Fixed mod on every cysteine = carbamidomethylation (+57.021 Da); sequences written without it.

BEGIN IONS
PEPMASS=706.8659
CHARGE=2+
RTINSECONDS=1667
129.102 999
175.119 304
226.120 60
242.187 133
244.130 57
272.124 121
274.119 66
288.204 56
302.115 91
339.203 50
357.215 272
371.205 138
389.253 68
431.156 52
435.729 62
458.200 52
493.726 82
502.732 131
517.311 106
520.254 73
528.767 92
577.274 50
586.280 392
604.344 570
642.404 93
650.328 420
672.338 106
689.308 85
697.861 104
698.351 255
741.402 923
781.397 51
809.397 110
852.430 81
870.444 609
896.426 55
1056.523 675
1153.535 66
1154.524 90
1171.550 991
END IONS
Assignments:
- 175.119: y1
- 242.187: b2
- 244.130: int KD
- 274.119: int DW-CO
- 288.204: y2
- 302.115: int DW
- 339.203: b3-H2O
- 357.215: b3
- 371.205: y6++
- 389.253: y3
- 431.156: int DWE
- 435.729: y7++
- 517.311: y4
- 520.254: y8-NH3++
- 528.767: y8++
- 577.274: y9-H2O++
- 586.280: y9++
- 604.344: y5
- 650.328: y10++
- 672.338: b5
- 697.861: p-H2O++
- 698.351: p-NH3++
- 741.402: y6
- 781.397: a6
- 809.397: b6
- 852.430: y7-H2O
- 870.444: y7
- 896.426: b7
- 1056.523: y8
- 1153.535: y9-H2O
- 1154.524: y9-NH3
- 1171.550: y9
Rank 1: LKDWEHSQTLR - firm, 99%
Modifications: none; Formula: C62H97N19O19; Calculated monoisotopic mass: 1411.7208 Da; Precursor error: -2.5 ppm; Cleavages seen: 10 of 10; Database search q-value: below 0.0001; Source protein: Macrophage scavenger receptor types I and II (MSR1, P21757); Protein's organism: Homo sapiens

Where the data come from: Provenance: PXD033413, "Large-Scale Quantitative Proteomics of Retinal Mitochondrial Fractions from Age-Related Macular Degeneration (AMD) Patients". The specimen is from Homo sapiens. Experimental condition: material: retinal pigment epithelium, organelle-enriched fraction; clinical group: early AMD (Minnesota Grading System stage 2). Enzyme: trypsin. Tandem mass spectra were obtained on Orbitrap Fusion Lumos.